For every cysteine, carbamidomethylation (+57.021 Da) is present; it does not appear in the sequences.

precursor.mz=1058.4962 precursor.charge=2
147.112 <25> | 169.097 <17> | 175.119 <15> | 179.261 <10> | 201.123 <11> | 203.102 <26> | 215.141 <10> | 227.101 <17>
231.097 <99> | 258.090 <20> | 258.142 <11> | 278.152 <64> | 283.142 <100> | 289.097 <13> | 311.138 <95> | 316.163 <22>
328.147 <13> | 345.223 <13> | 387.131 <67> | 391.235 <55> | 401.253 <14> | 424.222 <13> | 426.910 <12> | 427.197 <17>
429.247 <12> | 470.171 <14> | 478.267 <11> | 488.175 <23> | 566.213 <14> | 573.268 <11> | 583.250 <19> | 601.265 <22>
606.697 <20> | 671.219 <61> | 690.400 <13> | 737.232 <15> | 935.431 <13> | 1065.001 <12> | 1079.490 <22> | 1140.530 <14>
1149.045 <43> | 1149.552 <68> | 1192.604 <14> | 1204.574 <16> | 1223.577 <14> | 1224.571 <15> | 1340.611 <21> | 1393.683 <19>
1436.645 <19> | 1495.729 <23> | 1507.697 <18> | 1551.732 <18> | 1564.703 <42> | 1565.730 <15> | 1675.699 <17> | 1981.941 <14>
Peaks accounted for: y1 (147.11); y2 (278.15); a2 (283.14); b2 (311.14); y3 (391.24); b3 (424.22); y5 (690.40); y8 (1079.49); y11 (1436.65); y12 (1507.70); y13 (1564.70)
Ranked matches:
  YFLQGADELDCNWILMK (99%)
Chemical formula: C96H142N22O28S2
Mass error: -1.3 ppm
Cleavages seen: 10 of 16
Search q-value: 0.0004
Source protein: Xaa-Pro aminopeptidase 1 (TRIADDRAFT_64367, B3SBN7)
Measured neutral mass: 2114.978 Da
Order not shown by the fragments: Y1-F2, D7-L9, D10-N12, W13-I14

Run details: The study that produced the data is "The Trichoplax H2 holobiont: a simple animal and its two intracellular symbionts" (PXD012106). The sample originates from Trichoplax sp. H2. Experimental condition: material: whole animals. Digestion enzyme: trypsin. Instrument used: Q Exactive. Fragmentation used: HCD.